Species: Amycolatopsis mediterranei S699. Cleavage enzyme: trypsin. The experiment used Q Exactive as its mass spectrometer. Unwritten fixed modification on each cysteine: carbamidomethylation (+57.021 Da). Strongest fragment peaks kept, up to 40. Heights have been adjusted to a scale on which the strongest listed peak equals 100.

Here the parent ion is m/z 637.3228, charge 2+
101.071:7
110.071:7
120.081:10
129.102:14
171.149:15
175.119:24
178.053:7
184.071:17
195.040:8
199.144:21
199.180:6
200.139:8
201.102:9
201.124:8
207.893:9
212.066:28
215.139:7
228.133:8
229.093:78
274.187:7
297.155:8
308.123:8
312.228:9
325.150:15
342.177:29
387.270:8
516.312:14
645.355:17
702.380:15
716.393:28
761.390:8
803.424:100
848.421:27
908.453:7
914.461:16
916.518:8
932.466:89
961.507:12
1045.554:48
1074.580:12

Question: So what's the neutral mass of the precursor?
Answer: Evaluating 2 × (m/z − 1.00728) gives 1272.631 Da.

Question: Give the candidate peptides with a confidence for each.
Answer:
1. NNLESAEEIVR: 0.99

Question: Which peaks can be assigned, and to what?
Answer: 175.119 [y1], 274.187 [y2], 387.270 [y3], 516.312 [y4], 645.355 [y5], 716.393 [y6], 803.424 [y7], 932.466 [y8], 1045.554 [y9], 229.093 [b2], 342.177 [b3], 914.461 [y8-H2O], 212.066 [b2-NH3], 325.150 [b3-NH3], 200.139 [internal NL-CO], 228.133 [internal NL]

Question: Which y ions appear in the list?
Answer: y1, y2, y3, y4, y5, y6, y7, y8 and y9.

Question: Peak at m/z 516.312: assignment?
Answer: What appears at m/z 516.312 is y4, namely the last 4 residues (EIVR), charge 1+.

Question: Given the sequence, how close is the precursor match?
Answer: The calculated m/z is 637.3228, so the error is 0.0 ppm.